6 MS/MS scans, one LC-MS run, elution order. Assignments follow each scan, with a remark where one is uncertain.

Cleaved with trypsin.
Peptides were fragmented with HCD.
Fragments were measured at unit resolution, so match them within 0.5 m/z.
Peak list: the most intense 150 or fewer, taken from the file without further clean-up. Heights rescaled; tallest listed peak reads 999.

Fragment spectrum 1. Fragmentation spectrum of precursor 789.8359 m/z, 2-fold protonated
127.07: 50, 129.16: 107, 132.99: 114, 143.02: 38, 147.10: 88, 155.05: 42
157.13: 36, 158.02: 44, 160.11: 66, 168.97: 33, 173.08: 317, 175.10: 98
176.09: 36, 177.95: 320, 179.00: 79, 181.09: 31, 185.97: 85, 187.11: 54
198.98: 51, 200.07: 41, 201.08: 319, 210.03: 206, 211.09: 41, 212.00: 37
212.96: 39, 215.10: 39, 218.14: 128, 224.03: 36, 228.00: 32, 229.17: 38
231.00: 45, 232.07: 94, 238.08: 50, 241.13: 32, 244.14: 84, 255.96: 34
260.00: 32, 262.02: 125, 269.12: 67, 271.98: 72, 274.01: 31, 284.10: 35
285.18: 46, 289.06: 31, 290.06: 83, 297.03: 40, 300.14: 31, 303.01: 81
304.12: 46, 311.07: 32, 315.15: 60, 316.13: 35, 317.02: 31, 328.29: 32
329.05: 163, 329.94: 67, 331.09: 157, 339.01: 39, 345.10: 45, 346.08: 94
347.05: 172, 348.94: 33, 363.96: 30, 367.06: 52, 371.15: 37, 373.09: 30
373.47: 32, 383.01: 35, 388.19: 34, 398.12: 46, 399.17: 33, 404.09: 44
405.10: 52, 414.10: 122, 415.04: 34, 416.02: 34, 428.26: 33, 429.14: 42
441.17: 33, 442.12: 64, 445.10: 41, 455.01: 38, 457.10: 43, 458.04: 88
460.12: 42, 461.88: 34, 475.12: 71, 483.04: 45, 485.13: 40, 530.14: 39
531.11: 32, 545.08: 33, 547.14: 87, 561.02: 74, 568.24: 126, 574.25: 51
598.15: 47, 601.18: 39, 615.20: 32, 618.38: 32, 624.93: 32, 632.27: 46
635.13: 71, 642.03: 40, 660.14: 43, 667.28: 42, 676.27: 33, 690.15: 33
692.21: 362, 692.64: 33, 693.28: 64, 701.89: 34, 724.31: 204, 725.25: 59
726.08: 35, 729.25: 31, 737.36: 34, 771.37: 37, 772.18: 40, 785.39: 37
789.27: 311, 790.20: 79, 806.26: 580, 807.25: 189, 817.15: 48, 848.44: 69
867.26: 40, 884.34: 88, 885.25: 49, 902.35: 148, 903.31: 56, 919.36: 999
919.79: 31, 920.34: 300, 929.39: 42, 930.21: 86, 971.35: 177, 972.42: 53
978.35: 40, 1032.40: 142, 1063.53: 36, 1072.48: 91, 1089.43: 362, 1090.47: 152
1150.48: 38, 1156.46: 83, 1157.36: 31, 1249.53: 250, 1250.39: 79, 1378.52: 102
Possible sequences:
1. AEEC(+57.02)GILNGC(+57.02)ENGR 99%
Modifications: carbamidomethylation on C4 and carbamidomethylation on C10 | Monoisotopic mass: 1577.6562 Da | Intensity explained: 40% | Cleavage: one end was not made by the enzyme
Fragment assignments:
158.02	y1-NH3
173.08	a2
175.10	y1
201.08	b2
215.10	y2-NH3
232.07	y2
329.05	y3-NH3
346.08	y3
475.12	y4
547.14	b5
632.27	a6
635.13	y5
660.14	b6
692.21	y6
806.26	y7
807.25	y7 isotope
902.35	y8-NH3
903.31	y8-NH3 isotope
919.36	y8
1032.40	y9
1072.48	y10-NH3
1089.43	y10
1090.47	y10 isotope
1249.53	y11
1250.39	y11 isotope
1378.52	y12

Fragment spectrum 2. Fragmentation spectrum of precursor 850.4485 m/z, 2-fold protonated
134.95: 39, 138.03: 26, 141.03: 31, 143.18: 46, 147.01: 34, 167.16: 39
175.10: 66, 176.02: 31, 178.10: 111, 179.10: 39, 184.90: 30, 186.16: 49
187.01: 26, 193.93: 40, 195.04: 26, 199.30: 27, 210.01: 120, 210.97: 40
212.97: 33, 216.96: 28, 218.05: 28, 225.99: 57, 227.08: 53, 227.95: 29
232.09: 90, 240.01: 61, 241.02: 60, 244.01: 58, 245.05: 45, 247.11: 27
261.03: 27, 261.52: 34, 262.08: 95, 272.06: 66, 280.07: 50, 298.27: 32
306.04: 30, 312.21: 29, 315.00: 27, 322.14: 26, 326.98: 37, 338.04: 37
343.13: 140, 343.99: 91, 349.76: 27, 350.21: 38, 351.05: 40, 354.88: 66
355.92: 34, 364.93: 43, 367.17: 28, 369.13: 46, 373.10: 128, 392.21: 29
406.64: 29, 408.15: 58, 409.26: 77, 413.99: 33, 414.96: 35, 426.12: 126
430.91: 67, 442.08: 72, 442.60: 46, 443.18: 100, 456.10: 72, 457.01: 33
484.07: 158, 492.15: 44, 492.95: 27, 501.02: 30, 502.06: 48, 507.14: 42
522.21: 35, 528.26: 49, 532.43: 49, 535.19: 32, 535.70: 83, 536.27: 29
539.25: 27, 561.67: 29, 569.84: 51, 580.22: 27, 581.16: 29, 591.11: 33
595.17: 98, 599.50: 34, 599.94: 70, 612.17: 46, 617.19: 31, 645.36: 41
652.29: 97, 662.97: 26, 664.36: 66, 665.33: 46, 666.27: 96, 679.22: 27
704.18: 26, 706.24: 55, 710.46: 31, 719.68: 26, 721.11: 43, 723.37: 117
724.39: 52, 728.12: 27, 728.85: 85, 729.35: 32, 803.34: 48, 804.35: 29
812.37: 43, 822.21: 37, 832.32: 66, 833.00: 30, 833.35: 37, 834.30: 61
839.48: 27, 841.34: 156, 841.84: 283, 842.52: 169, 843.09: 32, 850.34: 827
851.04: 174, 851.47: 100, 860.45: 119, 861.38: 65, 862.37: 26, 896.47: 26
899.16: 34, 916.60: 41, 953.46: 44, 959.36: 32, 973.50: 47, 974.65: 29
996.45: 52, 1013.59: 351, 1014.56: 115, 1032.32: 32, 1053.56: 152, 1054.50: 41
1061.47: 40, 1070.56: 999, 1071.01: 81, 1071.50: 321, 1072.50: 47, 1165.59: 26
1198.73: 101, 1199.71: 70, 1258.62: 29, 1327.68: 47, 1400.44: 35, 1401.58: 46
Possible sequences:
1. QDEEKPLHALLH(+57.02)GR 75%
2. another sequence or form 25%
Fragment assignments:
175.10	y1
225.99	b2-H2O
232.09	y2
244.01	b2
373.10	b3
408.15	y3-H2O
426.12	y3
484.07	b4-H2O
502.06	b4
522.21	y4-NH3
535.70	y9 2+
539.25	y4
612.17	b5-H2O
652.29	y5
723.37	y6
724.39	y6 isotope
728.85	y12 2+
841.34	prec-H2O 2+
860.45	y7
861.38	y7 isotope
973.50	y8
974.65	y8 isotope
1053.56	y9-NH3
1054.50	y9-NH3 isotope
1070.56	y9
1198.73	y10
1199.71	y10 isotope
1327.68	y11

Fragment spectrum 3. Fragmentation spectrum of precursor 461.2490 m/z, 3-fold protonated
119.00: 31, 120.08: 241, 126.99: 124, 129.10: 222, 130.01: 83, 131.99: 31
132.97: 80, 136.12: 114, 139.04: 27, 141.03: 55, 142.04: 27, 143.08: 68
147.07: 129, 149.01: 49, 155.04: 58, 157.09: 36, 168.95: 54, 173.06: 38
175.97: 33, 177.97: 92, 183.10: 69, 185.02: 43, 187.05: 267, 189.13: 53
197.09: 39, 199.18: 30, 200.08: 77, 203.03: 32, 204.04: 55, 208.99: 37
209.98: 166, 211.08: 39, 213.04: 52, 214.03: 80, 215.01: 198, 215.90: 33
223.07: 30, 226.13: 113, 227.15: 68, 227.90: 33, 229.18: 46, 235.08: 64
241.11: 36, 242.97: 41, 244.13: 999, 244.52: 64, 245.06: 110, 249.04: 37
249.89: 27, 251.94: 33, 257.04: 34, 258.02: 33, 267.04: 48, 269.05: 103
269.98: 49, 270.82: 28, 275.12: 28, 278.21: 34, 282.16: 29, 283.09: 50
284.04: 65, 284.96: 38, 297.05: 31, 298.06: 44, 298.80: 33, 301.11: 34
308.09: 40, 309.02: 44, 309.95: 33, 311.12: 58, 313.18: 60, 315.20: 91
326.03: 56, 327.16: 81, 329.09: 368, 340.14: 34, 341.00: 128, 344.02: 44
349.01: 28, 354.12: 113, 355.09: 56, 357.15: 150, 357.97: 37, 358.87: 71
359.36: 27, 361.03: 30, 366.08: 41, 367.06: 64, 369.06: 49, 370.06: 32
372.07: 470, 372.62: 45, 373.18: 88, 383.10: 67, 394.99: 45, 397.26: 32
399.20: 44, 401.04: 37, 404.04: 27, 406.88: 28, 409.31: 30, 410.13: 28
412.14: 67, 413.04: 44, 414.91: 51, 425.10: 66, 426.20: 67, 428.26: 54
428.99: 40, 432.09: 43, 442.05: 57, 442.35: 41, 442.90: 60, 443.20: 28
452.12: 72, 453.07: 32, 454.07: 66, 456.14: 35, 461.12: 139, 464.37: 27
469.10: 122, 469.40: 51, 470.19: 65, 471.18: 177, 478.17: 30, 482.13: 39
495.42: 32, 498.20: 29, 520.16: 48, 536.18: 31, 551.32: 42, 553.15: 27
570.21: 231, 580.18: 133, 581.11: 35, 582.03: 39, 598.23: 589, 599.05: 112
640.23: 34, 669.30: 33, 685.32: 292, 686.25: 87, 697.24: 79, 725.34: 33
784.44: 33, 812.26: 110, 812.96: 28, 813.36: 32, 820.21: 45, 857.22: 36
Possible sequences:
1. KGEGPEVDVNLPK 99%
Modifications: none | Monoisotopic mass: 1380.7249 Da | Intensity explained: 39% | Cleavage: one end was not made by the enzyme
Fragment assignments:
129.10	y1-H2O
147.07	y1
187.05	b4 2+
226.13	y2-H2O or b5-H2O 2+
244.13	y2
315.20	b3
354.12	b4-H2O
357.15	y3
357.97	y3 isotope
372.07	b4
469.10	b5
471.18	y4
570.21	y5 or b11 2+
580.18	b6-H2O
581.11	b6-H2O isotope
598.23	b6
599.05	b6 isotope
685.32	y6
686.25	y6 isotope
697.24	b7
812.26	b8

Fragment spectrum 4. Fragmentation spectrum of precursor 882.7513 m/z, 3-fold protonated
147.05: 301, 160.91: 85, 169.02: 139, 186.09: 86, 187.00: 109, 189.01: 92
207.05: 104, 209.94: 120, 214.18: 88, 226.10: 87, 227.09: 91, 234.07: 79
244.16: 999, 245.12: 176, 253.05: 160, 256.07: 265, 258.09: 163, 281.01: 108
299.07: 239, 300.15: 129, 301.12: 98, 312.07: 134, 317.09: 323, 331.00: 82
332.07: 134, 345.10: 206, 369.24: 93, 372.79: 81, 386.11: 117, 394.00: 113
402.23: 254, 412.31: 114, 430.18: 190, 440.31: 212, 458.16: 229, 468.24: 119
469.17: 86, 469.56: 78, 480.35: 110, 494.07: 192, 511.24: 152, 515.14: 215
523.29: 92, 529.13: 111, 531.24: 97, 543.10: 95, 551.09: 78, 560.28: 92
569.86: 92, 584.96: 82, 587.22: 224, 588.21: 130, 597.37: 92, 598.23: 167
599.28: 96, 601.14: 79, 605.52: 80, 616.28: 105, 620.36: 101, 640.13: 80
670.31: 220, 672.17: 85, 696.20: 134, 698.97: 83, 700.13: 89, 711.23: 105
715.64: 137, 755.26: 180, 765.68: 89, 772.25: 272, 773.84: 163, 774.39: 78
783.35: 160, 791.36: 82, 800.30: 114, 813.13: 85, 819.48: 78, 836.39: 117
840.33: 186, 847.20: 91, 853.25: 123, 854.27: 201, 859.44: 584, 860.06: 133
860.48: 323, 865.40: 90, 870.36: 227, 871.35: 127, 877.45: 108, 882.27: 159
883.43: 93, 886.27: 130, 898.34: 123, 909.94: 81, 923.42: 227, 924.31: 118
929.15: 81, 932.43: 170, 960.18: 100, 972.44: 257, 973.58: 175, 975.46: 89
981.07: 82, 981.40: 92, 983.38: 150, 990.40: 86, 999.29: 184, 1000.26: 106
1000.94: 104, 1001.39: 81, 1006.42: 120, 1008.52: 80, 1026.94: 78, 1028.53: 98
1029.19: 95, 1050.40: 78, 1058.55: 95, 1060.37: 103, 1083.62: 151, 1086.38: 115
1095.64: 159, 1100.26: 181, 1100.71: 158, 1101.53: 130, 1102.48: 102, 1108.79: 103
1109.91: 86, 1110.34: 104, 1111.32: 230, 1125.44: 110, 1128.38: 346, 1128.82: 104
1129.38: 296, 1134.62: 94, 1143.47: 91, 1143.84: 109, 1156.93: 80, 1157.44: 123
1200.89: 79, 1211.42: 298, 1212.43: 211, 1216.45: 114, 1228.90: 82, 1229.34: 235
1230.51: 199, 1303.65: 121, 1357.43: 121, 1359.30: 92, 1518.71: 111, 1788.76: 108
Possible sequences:
1. TSQLTDHSEETNSDELSK(+57.02)ELTPK 65%
2. TSQLTDHSEETNSDELSKE(+57.02)LTPK 10%
3. another sequence or form 25%
Fragment assignments under the best match:
147.05	y1
189.01	b2
226.10	y2-H2O
227.09	y2-NH3
244.16	y2
299.07	b3-H2O
317.09	b3
345.10	y3
430.18	b4 or y7 2+
458.16	y4
531.24	b5
551.09	y9 2+
587.22	y5
672.17	b12 2+
715.64	b13 2+
755.26	a7 or y6-NH3
783.35	b7
853.25	b8-NH3
859.44	y7
870.36	b8
871.35	b8 isotope
932.43	y16 2+
972.44	y8
973.58	y8 isotope
999.29	b9
1000.26	b9 isotope
1000.94	y17 2+
1050.40	y18-NH3 2+
1058.55	y18 2+
1101.53	y9
1102.48	y9 isotope
1110.34	b10-H2O
1111.32	b10-NH3
1128.38	b10
1211.42	b11-H2O
1212.43	b11-H2O isotope
1216.45	y10
1229.34	b11 or y21 2+
1303.65	y11
1518.71	y13

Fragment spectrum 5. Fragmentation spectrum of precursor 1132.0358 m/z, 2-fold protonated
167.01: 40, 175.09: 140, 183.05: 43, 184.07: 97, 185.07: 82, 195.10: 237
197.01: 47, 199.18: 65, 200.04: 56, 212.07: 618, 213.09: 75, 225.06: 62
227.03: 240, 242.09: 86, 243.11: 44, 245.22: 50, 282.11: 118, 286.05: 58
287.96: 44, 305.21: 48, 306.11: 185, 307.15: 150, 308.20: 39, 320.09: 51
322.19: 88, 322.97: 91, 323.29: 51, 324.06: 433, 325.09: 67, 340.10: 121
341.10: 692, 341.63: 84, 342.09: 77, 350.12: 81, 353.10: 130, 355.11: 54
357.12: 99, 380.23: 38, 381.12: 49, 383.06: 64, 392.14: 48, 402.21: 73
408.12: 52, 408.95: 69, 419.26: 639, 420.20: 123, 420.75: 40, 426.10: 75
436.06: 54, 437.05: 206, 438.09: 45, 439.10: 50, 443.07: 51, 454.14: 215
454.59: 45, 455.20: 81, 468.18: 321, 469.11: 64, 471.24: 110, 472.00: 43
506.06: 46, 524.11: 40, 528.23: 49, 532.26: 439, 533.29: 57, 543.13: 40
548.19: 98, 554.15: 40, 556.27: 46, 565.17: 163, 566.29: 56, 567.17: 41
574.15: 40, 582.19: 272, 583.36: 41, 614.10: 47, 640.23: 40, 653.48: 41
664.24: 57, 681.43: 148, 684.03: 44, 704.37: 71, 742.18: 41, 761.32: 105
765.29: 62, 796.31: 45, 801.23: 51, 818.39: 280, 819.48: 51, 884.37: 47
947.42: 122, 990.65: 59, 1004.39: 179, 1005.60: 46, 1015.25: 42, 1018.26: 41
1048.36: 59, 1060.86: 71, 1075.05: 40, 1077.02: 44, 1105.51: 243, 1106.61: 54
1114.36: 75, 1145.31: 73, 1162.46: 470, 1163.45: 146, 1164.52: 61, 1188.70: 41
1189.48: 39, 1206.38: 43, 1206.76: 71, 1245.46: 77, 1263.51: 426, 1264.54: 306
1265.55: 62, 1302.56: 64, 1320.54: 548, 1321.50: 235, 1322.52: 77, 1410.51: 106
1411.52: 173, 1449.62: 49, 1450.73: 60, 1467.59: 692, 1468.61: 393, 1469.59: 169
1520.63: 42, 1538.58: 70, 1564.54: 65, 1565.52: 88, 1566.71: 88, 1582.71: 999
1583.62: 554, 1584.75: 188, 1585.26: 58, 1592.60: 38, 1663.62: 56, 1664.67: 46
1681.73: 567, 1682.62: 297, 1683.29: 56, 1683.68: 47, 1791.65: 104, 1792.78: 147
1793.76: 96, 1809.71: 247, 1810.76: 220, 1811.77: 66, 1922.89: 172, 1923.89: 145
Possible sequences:
1. NPELQVDFGTGTGEGGD(+57.02)IPFR 90%
Modifications: carbamidomethylation on D17 | Monoisotopic mass: 2262.0553 Da | Intensity explained: 67%
Fragment assignments:
175.09	y1
184.07	a2
195.10	b2-NH3
212.07	b2
322.19	y2
322.97	b3-H2O
324.06	b3-NH3
341.10	b3
402.21	y3-NH3
419.26	y3
420.20	y3 isotope
426.10	a4
436.06	b4-H2O
437.05	b4-NH3
438.09	b4-NH3 isotope
454.14	b4
532.26	y4
533.29	y4 isotope
554.15	a5
565.17	b5-NH3
566.29	b5-NH3 isotope
582.19	b5
583.36	b5 isotope
664.24	b6-NH3
681.43	b6
704.37	y5
761.32	y6
796.31	b7
801.23	y7-NH3
818.39	y7
819.48	y7 isotope
947.42	y8
1004.39	y9
1075.05	y20 2+
1105.51	y10
1106.61	y10 isotope
1162.46	y11
1163.45	y11 isotope
1245.46	y12-H2O
1263.51	y12
1264.54	y12 isotope
1302.56	y13-H2O
1320.54	y13
1321.50	y13 isotope
1449.62	y14-H2O
1467.59	y14
1468.61	y14 isotope
1564.54	y15-H2O
1582.71	y15
1583.62	y15 isotope
1663.62	y16-H2O
1681.73	y16
1682.62	y16 isotope
1792.78	y17-NH3
1793.76	y17-NH3 isotope
1809.71	y17
1810.76	y17 isotope
1922.89	y18
1923.89	y18 isotope

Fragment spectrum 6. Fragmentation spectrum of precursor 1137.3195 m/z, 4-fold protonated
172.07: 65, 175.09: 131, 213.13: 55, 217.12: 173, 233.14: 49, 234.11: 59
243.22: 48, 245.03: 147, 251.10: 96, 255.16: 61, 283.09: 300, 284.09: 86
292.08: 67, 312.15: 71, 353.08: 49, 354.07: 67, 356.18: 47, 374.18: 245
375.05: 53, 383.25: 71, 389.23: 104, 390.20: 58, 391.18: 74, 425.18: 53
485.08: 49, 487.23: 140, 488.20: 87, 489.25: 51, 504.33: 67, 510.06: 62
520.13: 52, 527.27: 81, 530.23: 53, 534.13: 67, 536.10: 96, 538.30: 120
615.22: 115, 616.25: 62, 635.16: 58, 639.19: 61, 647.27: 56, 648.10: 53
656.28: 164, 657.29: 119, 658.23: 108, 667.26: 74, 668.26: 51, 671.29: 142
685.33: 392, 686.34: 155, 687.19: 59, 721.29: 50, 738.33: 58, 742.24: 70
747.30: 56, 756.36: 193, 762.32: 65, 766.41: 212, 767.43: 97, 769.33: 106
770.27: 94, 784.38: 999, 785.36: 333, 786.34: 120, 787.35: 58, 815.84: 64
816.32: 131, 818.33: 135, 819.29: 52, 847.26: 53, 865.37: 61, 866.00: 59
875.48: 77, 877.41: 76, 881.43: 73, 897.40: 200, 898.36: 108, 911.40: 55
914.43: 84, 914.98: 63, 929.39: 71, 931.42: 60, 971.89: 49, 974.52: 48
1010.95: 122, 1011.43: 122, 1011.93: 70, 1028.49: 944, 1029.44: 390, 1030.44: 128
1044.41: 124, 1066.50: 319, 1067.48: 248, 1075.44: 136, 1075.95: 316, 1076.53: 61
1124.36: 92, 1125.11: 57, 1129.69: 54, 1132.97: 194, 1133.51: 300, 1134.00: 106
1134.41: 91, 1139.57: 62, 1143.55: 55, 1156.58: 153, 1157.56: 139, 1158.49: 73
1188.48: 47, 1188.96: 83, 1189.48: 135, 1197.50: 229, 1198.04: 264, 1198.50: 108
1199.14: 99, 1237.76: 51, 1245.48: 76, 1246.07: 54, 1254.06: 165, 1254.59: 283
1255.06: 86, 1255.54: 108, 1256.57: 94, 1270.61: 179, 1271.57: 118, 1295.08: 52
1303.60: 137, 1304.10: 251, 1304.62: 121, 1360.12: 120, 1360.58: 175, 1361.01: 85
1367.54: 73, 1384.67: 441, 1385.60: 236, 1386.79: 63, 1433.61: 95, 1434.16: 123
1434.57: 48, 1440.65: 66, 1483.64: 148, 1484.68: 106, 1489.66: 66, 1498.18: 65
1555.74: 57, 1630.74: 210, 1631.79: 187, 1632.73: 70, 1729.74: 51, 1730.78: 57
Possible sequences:
1. LHTDAFVPGQPFELQFLVLEN(+0.98)EYQVFVNNKPIC(+57.02)QFAHR 85%
2. another sequence or form 15%
Modifications: deamidation on N21 and carbamidomethylation on C33 | Monoisotopic mass: 4545.2580 Da | Intensity explained: 48%
Fragment assignments:
175.09	y1
233.14	b2-H2O
251.10	b2
312.15	y2
383.25	y3
530.23	y4
538.30	b5
656.28	b12 2+
667.26	b6-H2O
685.33	b6
686.34	b6 isotope
756.36	a7
766.41	b7-H2O
767.43	b7-H2O isotope
784.38	b7
785.36	b7 isotope
818.33	y6
819.29	y6 isotope
881.43	b8
914.43	y7-NH3 or b16 2+
931.42	y7
1010.95	y16 2+
1028.49	y8
1029.44	y8 isotope
1066.50	b10
1067.48	b10 isotope
1075.95	y17 2+
1139.57	y9-NH3
1156.58	y9
1157.56	y9 isotope
1197.50	y19 2+
1254.06	y20 2+
1270.61	y10
1271.57	y10 isotope
1304.10	y21 2+
1360.12	y22 2+
1384.67	y11
1385.60	y11 isotope
1434.16	y23 2+
1483.64	y12
1484.68	y12 isotope
1630.74	y13
1631.79	y13 isotope